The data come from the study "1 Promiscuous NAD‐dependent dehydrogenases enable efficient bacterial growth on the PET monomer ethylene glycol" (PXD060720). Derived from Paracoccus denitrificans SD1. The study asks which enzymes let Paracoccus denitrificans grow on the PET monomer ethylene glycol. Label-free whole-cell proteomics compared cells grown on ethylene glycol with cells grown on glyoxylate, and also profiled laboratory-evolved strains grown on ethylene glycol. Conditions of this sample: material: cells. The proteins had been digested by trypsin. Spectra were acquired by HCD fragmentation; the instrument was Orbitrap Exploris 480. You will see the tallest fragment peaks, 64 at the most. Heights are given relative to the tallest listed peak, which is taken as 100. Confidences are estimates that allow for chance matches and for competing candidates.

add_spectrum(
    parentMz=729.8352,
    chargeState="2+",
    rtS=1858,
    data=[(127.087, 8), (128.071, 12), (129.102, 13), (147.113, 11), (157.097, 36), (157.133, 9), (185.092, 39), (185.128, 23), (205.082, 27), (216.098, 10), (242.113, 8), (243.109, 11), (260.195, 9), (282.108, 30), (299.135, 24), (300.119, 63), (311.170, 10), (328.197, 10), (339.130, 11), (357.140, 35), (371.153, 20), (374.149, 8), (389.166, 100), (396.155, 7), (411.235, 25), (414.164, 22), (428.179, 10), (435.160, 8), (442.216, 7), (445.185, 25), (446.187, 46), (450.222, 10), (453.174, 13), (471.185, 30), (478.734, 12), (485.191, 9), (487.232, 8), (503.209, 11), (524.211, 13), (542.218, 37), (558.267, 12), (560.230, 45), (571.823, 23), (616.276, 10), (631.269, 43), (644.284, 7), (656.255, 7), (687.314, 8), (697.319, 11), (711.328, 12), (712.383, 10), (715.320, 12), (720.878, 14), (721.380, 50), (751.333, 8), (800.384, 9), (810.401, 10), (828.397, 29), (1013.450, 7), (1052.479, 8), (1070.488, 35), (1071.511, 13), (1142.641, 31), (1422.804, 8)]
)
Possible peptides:
  LAGGGMAGGGVAGGGPSDA (confidence 99%)
Modifications: none | Elemental formula: C58H95N19O23S | Calculated monoisotopic mass: 1457.6569 Da | Bonds covered: 9 of 18 | Source protein: PhoH-like protein (Pden_3692, A1B8B5) | Location: 357-375 | Protein's organism: Paracoccus denitrificans
Annotated peaks:
a2: 157.133
b2: 185.128
y2: 205.082
internal-GPS: 242.113
internal-AGGG: 243.109
internal-PSD-H2O: 282.108
internal-GGPS: 299.135
internal-PSD: 300.119
internal-GPSD: 357.140
y4-H2O: 371.153
y4: 389.166
y5-H2O: 428.179
y5: 446.187
b6: 487.232
y6: 503.209
y7-H2O: 542.218
b7: 558.267
y7: 560.230
y8: 631.269
b10-H2O: 711.328
b11: 828.397